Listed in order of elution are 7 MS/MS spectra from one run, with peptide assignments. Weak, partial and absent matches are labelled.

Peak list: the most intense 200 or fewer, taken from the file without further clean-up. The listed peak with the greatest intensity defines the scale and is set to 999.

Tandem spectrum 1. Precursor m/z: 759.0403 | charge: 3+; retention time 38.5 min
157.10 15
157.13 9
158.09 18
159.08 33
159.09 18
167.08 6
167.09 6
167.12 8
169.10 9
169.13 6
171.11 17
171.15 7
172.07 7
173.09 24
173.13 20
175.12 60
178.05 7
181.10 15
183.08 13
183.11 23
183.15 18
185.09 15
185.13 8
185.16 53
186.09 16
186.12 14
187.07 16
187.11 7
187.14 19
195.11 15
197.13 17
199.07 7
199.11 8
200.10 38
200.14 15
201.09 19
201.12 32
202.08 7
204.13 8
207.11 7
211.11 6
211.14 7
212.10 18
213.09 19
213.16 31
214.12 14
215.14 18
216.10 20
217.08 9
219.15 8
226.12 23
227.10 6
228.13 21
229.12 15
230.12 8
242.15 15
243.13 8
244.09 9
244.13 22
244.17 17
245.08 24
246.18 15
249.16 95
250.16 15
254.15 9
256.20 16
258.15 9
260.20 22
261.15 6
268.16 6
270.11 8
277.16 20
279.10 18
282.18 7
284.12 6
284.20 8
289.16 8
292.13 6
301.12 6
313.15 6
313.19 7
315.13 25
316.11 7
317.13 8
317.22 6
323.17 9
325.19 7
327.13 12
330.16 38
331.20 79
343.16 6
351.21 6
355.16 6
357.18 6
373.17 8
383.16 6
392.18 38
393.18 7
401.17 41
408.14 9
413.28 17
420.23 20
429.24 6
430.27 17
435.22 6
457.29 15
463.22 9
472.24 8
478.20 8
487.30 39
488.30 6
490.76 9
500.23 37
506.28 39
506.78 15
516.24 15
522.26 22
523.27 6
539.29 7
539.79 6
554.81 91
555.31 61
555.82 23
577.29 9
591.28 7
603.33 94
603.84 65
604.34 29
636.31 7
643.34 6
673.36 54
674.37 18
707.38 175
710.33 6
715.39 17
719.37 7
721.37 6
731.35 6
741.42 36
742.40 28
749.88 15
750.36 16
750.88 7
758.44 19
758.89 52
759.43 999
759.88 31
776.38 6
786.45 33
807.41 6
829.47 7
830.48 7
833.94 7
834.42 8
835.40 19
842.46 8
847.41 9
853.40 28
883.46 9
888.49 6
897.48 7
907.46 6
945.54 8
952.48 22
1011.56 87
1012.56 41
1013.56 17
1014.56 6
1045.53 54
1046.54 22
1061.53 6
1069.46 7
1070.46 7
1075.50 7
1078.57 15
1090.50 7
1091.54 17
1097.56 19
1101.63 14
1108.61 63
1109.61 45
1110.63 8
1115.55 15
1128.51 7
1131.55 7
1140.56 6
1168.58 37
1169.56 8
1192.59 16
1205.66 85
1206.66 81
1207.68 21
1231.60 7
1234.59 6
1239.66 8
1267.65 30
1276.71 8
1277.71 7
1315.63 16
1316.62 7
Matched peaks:
m/z 249.16: a2
m/z 250.16: a2 M+1
m/z 277.16: b2
m/z 284.12: int. GEP
m/z 315.13: int. DAQ
m/z 316.11: int. DEA
m/z 323.17: int. PPQ
m/z 392.18: b3
m/z 393.18: b3 M+1
m/z 408.14: int. YDE
m/z 420.23: int. PPPQ
m/z 435.22: a4
m/z 463.22: b4
m/z 478.20: int. DAQY
m/z 487.30: y4
m/z 488.30: y4 M+1
m/z 506.28: y9++
m/z 506.78: y9++ M+1
m/z 554.81: y10++
m/z 555.31: y10++ M+1
m/z 555.82: y10++ M+2
m/z 591.28: b5
m/z 603.33: y11++
m/z 603.84: y11++ M+1
m/z 604.34: y11++ M+2
m/z 673.36: y6
m/z 674.37: y6 M+1
m/z 786.45: y7
m/z 897.48: y8-NH3
m/z 1011.56: y9
m/z 1012.56: y9 M+1
m/z 1013.56: y9 M+2
m/z 1014.56: y9 M+3
m/z 1108.61: y10
m/z 1109.61: y10 M+1
m/z 1205.66: y11
m/z 1206.66: y11 M+1
m/z 1276.71: y12
m/z 1277.71: y12 M+1
Possible peptides:
1. YLDAQYDEAPPPQLGEPSRK picked at isotope +1 [0.99]

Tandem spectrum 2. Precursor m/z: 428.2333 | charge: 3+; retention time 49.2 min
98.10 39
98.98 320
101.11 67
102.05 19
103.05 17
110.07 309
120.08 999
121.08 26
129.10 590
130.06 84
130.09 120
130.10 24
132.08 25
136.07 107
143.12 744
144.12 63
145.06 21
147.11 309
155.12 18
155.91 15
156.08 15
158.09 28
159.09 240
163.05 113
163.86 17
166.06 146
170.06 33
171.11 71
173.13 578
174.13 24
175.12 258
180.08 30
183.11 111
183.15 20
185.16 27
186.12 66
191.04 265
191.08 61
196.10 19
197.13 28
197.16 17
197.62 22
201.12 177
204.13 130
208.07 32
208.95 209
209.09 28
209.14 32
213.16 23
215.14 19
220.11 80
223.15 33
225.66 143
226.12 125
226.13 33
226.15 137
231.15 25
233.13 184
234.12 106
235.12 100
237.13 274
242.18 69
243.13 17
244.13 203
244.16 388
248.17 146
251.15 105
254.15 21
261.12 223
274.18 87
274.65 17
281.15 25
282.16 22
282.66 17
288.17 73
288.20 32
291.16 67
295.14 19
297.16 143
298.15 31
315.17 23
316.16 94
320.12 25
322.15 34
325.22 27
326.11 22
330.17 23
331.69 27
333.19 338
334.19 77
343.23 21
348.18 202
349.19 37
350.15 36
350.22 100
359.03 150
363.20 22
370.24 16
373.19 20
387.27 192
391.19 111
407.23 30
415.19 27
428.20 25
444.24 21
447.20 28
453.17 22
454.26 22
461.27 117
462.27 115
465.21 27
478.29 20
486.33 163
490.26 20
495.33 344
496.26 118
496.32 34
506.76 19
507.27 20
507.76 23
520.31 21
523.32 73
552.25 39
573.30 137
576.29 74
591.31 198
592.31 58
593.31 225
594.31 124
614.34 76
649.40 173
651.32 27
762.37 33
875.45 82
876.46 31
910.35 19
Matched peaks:
m/z 101.11: imm(K)
m/z 110.07: imm(H)
m/z 129.10: y1-H2O
m/z 130.09: y1-NH3
m/z 130.10: y1-H2O M+1
m/z 143.12: a2
m/z 144.12: a2 M+1
m/z 147.11: y1
m/z 159.09: imm(W)
m/z 171.11: b2
m/z 186.12: y2-H2O
m/z 204.13: y2
m/z 242.18: a3
m/z 291.16: y3
m/z 330.17: y4-H2O
m/z 348.18: y4
m/z 349.19: y4 M+1
m/z 350.22: int. IVH
m/z 407.23: b4
m/z 415.19: int. LWD
m/z 444.24: y5-NH3
m/z 461.27: y5
m/z 506.76: y9++
m/z 507.27: y9++ M+1
m/z 507.76: y9++ M+2
m/z 552.25: int. HLWD
m/z 576.29: y6
m/z 762.37: y7
m/z 875.45: y8
Possible peptides:
1. GIVHLWDLGSGK picked at isotope +1 [0.90]

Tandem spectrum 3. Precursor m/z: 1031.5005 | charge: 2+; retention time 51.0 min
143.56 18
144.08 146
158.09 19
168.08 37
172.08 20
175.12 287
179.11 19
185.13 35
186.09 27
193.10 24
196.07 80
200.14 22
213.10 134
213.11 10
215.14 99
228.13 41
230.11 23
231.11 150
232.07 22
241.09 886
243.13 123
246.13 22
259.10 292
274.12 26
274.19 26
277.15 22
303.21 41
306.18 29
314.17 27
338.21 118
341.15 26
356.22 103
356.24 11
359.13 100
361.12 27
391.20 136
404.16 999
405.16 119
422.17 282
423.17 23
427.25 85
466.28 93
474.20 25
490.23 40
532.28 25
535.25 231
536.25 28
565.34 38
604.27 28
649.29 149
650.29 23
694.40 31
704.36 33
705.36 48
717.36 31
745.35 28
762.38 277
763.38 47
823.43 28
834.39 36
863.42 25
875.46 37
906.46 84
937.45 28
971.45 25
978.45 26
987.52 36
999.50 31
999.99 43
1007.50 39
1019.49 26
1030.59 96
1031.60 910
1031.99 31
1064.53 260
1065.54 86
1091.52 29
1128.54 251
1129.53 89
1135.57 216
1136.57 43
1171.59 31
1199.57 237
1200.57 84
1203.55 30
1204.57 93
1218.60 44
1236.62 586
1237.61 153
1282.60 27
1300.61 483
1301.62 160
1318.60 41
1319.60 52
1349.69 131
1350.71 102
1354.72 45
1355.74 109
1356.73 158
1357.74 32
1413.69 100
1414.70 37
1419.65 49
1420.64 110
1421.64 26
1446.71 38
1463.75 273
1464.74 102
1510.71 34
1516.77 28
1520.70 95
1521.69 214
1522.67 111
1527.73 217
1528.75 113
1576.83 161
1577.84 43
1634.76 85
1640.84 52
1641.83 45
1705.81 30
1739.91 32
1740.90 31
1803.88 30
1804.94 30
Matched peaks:
m/z 158.09: y1-NH3
m/z 175.12: y1
m/z 215.14: a2
m/z 243.13: b2
m/z 274.19: y2
m/z 338.21: b3-H2O
m/z 356.22: b3
m/z 427.25: b4
m/z 532.28: y4
m/z 704.36: y6
m/z 705.36: y6 M+1
m/z 1204.57: y11
m/z 1319.60: y12
m/z 1420.64: y13
m/z 1421.64: y13 M+1
m/z 1521.69: y14
m/z 1634.76: y15
m/z 1705.81: y16
Possible peptides:
1. ELLALTTDNADAEATEEVR picked at isotope +1 [0.75]
2. other [0.25]

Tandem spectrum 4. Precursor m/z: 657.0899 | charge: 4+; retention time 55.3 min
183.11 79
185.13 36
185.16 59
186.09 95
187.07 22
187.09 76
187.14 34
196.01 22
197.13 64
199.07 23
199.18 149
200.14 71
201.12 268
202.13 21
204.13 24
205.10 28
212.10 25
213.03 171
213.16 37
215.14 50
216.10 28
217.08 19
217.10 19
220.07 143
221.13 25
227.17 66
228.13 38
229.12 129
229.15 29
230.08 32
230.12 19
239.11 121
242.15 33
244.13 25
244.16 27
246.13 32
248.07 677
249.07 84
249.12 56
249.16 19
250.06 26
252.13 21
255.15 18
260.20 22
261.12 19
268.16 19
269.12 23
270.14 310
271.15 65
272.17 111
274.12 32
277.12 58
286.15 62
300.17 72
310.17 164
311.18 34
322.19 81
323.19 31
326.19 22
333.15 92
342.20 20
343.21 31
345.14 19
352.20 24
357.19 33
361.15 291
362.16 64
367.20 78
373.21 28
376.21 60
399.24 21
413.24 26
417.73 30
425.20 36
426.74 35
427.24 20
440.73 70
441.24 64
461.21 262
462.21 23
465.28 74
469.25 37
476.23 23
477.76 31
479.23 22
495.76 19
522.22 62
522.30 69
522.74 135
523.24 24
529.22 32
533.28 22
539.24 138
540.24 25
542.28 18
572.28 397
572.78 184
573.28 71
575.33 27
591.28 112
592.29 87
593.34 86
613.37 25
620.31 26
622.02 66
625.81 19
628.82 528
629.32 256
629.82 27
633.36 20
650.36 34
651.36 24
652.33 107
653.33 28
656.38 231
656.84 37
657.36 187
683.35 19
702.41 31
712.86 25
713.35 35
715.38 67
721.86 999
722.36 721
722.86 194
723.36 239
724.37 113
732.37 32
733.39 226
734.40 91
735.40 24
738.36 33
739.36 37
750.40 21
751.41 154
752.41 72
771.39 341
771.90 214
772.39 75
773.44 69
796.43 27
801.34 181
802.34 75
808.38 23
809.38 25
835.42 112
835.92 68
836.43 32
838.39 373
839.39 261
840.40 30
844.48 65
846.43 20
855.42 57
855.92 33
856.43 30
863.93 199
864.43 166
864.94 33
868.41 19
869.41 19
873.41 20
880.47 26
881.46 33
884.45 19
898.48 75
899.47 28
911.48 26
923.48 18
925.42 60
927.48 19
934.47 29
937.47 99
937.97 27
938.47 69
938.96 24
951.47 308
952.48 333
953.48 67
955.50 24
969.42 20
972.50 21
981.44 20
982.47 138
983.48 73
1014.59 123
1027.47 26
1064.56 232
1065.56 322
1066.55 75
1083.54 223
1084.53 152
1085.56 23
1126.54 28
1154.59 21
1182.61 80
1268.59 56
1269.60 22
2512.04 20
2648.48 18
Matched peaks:
m/z 185.16: int. LV-CO
m/z 186.09: int. GQ
m/z 187.07: int. AD
m/z 187.14: int. TI-CO
m/z 197.13: int. TI-H2O
m/z 199.18: int. IL-CO
m/z 200.14: int. QV-CO
m/z 205.10: int. FG
m/z 213.16: int. LV
m/z 215.14: int. TI
m/z 221.13: int. TF-CO
m/z 227.17: int. IL
m/z 228.13: int. QV
m/z 230.08: int. ND
m/z 239.11: b2
m/z 242.15: int. LGA
m/z 249.12: int. TF
m/z 272.17: int. WL-CO
m/z 286.15: int. VW
m/z 300.17: int. WL
m/z 333.15: int. FGQ
m/z 343.21: int. VSR
m/z 352.20: b3
m/z 367.20: b8-H2O++
m/z 376.21: b8++
m/z 399.24: int. VWL
m/z 440.73: b9-H2O++
m/z 441.24: b9-H2O++ M+1
m/z 461.21: y4
m/z 462.21: y4 M+1
m/z 465.28: b4
m/z 469.25: b10-H2O++
m/z 479.23: y9++
m/z 522.30: b5
m/z 522.74: y10++
m/z 523.24: y10++ M+1
m/z 542.28: b11++
m/z 572.28: y11++
m/z 572.78: y11++ M+1
m/z 573.28: y11++ M+2
m/z 575.33: b6-H2O
m/z 593.34: b6
m/z 620.31: y12-NH3++
m/z 628.82: y12++
m/z 629.32: y12++ M+1
m/z 629.82: y12++ M+2
m/z 650.36: b7
m/z 651.36: b7 M+1
m/z 656.84: precursor++++
m/z 712.86: y13-H2O++
m/z 713.35: y13-NH3++
m/z 721.86: y13++
m/z 722.36: y13++ M+1
m/z 722.86: y13++ M+2
m/z 723.36: y13++ M+3
m/z 733.39: b8-H2O
m/z 734.40: b8-H2O M+1
m/z 735.40: b8-H2O M+2
m/z 751.41: b8
m/z 752.41: b8 M+1
m/z 771.39: y14++
m/z 771.90: y14++ M+1
m/z 772.39: y14++ M+2
m/z 801.34: y8
m/z 802.34: y8 M+1
m/z 835.42: y15++
m/z 835.92: y15++ M+1
m/z 855.42: y16-NH3++
m/z 855.92: y16-NH3++ M+1
m/z 856.43: y16-NH3++ M+2
m/z 863.93: y16++
m/z 864.43: y16++ M+1
m/z 864.94: y16++ M+2
m/z 880.47: b9-H2O
m/z 898.48: b9
m/z 899.47: b9 M+1
m/z 937.47: y17++
m/z 937.97: y17++ M+1
m/z 955.50: b10
m/z 1182.61: b12
Possible peptides:
1. HTILGAGTFGQVWLVSRPGADGNDR picked at isotope +1 [0.99]

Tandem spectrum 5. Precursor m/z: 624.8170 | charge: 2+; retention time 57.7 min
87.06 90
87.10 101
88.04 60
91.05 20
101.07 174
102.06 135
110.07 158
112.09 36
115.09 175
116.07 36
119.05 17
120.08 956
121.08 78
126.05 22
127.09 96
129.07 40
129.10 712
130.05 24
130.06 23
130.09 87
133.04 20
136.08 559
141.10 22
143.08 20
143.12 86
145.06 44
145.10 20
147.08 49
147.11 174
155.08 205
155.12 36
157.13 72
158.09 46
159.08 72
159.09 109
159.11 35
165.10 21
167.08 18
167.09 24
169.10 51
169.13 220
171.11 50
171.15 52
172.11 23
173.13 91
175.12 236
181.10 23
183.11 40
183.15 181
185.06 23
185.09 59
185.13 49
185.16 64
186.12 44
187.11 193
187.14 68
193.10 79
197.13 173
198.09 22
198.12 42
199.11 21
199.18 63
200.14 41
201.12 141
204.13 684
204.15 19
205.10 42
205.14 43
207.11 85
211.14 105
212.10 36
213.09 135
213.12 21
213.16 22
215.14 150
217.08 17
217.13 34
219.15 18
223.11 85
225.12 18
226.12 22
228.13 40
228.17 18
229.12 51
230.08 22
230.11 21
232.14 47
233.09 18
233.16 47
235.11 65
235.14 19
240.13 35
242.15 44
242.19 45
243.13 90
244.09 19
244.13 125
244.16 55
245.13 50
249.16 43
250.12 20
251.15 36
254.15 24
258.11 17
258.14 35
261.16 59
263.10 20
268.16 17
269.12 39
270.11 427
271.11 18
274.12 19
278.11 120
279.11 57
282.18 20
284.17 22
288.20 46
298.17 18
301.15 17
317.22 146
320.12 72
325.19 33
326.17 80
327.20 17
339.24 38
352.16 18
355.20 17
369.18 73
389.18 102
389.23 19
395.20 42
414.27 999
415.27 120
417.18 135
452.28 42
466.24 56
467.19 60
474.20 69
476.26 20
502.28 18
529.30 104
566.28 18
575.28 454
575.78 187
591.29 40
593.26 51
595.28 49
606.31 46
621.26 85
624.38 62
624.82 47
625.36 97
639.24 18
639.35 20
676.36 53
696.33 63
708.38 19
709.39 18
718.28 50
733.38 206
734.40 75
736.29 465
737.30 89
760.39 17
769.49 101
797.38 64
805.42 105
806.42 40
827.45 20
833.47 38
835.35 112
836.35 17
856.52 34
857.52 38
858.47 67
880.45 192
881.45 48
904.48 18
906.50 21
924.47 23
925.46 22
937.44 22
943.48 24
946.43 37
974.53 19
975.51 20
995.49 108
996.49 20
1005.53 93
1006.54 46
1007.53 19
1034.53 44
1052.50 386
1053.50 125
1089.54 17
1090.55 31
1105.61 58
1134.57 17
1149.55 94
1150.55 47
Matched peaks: no ion series assigned
Possible peptides: unknown

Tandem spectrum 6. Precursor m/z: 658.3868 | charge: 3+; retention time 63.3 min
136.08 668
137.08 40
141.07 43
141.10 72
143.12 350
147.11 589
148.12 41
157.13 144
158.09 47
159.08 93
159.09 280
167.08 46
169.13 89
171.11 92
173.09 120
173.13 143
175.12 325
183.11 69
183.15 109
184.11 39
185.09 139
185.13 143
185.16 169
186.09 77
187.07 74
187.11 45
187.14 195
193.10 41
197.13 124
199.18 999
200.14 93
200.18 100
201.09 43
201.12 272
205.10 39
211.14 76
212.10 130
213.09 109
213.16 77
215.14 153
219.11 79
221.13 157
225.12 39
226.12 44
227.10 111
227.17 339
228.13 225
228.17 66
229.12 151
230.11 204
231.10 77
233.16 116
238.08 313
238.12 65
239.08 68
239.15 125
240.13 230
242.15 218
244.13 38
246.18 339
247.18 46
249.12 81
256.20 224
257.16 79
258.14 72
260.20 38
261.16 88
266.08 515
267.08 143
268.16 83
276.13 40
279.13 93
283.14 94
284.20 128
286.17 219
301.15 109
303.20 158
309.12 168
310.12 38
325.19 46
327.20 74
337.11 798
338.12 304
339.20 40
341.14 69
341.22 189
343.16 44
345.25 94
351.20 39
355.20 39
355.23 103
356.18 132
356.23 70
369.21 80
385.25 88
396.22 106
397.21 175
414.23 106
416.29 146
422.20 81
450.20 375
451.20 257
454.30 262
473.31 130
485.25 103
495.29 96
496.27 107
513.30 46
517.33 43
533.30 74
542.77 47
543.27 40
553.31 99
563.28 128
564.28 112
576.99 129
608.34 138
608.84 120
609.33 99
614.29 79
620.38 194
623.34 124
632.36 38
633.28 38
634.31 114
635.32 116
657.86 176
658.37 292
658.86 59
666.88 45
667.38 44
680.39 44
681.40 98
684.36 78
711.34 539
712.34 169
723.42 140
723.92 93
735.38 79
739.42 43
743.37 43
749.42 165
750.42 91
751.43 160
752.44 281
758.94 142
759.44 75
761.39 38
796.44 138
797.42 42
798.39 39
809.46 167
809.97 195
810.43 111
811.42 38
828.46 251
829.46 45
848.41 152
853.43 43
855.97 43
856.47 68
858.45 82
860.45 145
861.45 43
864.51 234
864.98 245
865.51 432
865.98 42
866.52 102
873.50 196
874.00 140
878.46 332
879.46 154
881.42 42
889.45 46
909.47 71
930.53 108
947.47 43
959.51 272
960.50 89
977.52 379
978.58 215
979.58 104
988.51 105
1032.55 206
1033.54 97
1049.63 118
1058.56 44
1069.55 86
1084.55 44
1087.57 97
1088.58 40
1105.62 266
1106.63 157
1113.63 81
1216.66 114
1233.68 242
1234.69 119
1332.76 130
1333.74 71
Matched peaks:
m/z 147.11: y1
m/z 148.12: y1 M+1
m/z 173.13: y3++
m/z 199.18: a2
m/z 200.18: a2 M+1
m/z 227.17: b2
m/z 228.13: int. GAV
m/z 228.17: y2-H2O
m/z 246.18: y2
m/z 247.18: y2 M+1
m/z 268.16: int. TAL-H2O
m/z 276.13: int. FGA
m/z 283.14: int. QTA-H2O
m/z 284.20: int. ALV
m/z 286.17: int. TAL
m/z 301.15: int. QTA
m/z 327.20: int. GAVV
m/z 341.22: int. LVQ
m/z 345.25: y3
m/z 355.23: b3
m/z 356.23: int. VQK
m/z 385.25: int. TALV
m/z 414.23: int. LQTA
m/z 416.29: y4
m/z 473.31: y5
m/z 553.31: y10++
m/z 608.34: y11-H2O++
m/z 608.84: y11-H2O++ M+1
m/z 609.33: y11-H2O++ M+2
m/z 620.38: y6
m/z 666.88: y12++
m/z 667.38: y12++ M+1
m/z 723.42: y13++
m/z 723.92: y13++ M+1
m/z 749.42: y7
m/z 750.42: y7 M+1
m/z 758.94: y14++
m/z 759.44: y14++ M+1
m/z 809.46: y15++
m/z 809.97: y15++ M+1
m/z 860.45: y8-H2O
m/z 861.45: y8-H2O M+1
m/z 864.98: y16-NH3++
m/z 873.50: y16++
m/z 874.00: y16++ M+1
m/z 878.46: y8
m/z 879.46: y8 M+1
m/z 959.51: y9-H2O
m/z 977.52: y9
m/z 1105.62: y10
m/z 1106.63: y10 M+1
m/z 1216.66: y11-NH3
m/z 1233.68: y11
m/z 1234.69: y11 M+1
m/z 1332.76: y12
Possible peptides:
1. ILQTALVQKVEEFGAVVK picked at isotope +1 [0.99]

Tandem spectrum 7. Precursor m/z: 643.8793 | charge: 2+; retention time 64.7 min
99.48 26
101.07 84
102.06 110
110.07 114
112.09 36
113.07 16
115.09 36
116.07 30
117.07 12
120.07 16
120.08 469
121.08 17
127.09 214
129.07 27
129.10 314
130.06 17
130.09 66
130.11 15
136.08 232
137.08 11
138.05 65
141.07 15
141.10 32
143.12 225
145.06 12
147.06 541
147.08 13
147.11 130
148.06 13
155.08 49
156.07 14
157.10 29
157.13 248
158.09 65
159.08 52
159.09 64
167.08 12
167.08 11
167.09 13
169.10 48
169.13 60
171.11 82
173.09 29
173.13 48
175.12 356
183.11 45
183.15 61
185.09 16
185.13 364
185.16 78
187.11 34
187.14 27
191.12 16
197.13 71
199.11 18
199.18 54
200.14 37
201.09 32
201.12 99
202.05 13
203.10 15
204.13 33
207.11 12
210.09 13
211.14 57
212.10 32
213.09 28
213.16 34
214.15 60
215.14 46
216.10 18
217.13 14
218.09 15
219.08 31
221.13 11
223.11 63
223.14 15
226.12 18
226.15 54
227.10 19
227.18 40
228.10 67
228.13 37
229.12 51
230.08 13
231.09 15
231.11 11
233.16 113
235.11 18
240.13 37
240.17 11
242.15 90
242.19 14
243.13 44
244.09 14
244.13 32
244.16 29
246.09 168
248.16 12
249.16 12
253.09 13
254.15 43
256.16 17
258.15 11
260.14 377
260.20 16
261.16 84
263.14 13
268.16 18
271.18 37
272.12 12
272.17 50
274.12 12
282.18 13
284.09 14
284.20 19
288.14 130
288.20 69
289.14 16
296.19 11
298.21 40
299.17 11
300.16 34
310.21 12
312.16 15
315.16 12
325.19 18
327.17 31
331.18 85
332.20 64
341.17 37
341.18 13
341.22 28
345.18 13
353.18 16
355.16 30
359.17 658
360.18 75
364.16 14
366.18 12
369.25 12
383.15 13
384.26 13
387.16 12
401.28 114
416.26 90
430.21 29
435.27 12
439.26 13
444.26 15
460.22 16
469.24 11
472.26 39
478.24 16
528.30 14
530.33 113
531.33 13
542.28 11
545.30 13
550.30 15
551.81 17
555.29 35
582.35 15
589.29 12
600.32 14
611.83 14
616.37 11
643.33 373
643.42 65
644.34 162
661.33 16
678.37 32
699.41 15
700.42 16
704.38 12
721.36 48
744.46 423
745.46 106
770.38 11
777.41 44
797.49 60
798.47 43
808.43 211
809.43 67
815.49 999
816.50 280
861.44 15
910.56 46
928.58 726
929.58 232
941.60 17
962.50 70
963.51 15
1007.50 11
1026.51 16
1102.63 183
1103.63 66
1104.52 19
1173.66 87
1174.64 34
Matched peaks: no ion series assigned
Possible peptides: unassigned

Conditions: Species of origin: Phaeodactylum tricornutum. The sample: material: cells. Proteolytic enzyme: trypsin. What were the spectra measured on? Q Exactive Plus.